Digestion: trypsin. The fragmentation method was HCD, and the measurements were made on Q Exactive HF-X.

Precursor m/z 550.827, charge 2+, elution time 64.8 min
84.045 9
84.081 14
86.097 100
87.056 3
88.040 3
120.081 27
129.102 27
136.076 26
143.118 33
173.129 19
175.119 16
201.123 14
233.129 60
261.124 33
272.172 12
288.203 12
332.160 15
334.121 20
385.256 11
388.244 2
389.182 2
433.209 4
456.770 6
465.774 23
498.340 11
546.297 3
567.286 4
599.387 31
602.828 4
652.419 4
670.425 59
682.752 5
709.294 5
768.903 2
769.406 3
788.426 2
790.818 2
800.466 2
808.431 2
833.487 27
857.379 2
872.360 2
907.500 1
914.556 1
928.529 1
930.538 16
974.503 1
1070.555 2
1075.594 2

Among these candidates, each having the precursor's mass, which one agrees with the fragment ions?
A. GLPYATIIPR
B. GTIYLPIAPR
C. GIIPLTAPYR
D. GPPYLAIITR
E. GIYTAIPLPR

GLPYATIIPR, candidate A.

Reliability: 0.99
Assigned peaks:
86.097,L/I immonium
136.076,Y immonium
143.118,a2
175.119,y1
233.129,int(PY-CO)
261.124,int(PY)
272.172,y2
332.160,int(PYA)
385.256,y3
433.209,int(PYAT)
456.770,y8-H2O++
465.774,y8++
498.340,y4
599.387,y5
652.419,y6-H2O
670.425,y6
833.487,y7
930.538,y8